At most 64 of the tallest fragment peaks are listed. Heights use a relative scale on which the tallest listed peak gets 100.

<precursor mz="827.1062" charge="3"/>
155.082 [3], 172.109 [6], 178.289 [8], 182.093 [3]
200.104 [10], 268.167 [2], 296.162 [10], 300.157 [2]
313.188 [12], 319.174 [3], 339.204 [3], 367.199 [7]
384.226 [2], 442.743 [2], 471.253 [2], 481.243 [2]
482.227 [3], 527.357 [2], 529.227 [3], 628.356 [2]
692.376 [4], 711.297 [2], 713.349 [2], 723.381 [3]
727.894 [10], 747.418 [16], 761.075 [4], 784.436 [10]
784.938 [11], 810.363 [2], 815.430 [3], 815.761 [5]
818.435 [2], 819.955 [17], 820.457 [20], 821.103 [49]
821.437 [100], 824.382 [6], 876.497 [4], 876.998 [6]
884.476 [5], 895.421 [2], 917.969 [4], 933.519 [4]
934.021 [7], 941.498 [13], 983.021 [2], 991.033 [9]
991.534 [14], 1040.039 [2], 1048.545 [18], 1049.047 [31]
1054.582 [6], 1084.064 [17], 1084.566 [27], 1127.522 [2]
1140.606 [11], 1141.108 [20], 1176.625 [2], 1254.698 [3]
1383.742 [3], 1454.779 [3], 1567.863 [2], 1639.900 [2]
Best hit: QALADDNLALAESLLGHPFAISGR
Confidence in the match: very strong, 99%
Mods: none
Elemental formula: C109H175N31O35
Precursor error: +4.1 ppm
Intensity explained: 90%
Backbone bonds with an ion: 16 of 23
From protein: Bifunctional riboflavin kinase/FMN adenylyltransferase (ribF, P0AG42)
Observed mass: 2478.297 Da
Ions assigned: {"precursor-17(3+)": 821.44, "precursor-18(3+)": 821.10, "y20(2+) iso1": 1049.05, "y21(2+) iso1": 1084.57, "y22(2+) iso1": 1141.11, "y16(2+) iso1": 820.46, "y20(2+)": 1048.55, "y21(2+)": 1084.06, "y16(2+)": 819.96, "y7": 747.42, "y19(2+) iso1": 991.53, "y9": 941.50, "b3": 313.19, "y15(2+) iso1": 784.94, "y22(2+)": 1140.61, "b3-17": 296.16, "b2": 200.10, "y14(2+)": 727.89, "y15(2+)": 784.44, "y19(2+)": 991.03, "y18(2+) iso1": 934.02, "b4-17": 367.20, "b8-17": 824.38, "y17(2+) iso1": 877.00, "a2": 172.11, "y10": 1054.58, "y8": 884.48, "y17(2+)": 876.50, "y13(2+)": 692.38, "y18(2+)": 933.52, "y14": 1454.78, "y13": 1383.74, "b5-17": 482.23, "y12": 1254.70, "y3": 319.17, "b2-18": 182.09, "b4": 384.23, "b7-17": 711.30, "b9-17": 895.42, "y8(2+)": 442.74, "y20-17(2+)": 1040.04, "y15": 1567.86, "internal LAD": 300.16, "y9(2+)": 471.25, "b5-18": 481.24}

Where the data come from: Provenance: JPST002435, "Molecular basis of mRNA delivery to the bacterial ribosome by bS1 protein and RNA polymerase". Species: Escherichia coli. Recorded for this sample: fraction: peptide SEC fraction 8. Proteolysis was carried out with trypsin. The instrument was Orbitrap Fusion Lumos, and the fragmentation method was HCD.